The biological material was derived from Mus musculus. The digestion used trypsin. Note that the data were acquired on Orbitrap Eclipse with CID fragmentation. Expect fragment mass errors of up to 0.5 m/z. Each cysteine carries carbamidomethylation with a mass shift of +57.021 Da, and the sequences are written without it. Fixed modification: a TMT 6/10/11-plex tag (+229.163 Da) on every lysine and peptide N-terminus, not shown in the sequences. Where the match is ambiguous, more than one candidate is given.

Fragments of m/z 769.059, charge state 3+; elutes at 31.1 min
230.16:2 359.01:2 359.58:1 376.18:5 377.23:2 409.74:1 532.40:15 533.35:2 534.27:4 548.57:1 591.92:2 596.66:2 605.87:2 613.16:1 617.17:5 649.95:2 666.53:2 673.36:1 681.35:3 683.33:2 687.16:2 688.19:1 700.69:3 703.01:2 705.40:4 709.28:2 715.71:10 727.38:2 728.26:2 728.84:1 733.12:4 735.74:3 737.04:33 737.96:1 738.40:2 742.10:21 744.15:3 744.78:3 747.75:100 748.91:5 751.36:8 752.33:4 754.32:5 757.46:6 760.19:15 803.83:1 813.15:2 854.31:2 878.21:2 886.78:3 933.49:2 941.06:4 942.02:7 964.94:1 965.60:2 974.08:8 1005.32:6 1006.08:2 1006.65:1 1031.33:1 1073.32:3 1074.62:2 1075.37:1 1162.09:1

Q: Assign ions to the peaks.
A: 376.18 (y_1), 534.27 (y_3), 681.35 (y_4), 760.19 (y_11-NH3 2+), 813.15 (b_12 2+), 974.08 (y_15 2+), 1073.32 (b_8)

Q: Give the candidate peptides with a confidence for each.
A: EPQVSTTTHYNHM(ox)GTK
Match confidence: firm
Alternatives: none

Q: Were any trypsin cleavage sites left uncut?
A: It has none.

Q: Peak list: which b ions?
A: b8 and b12.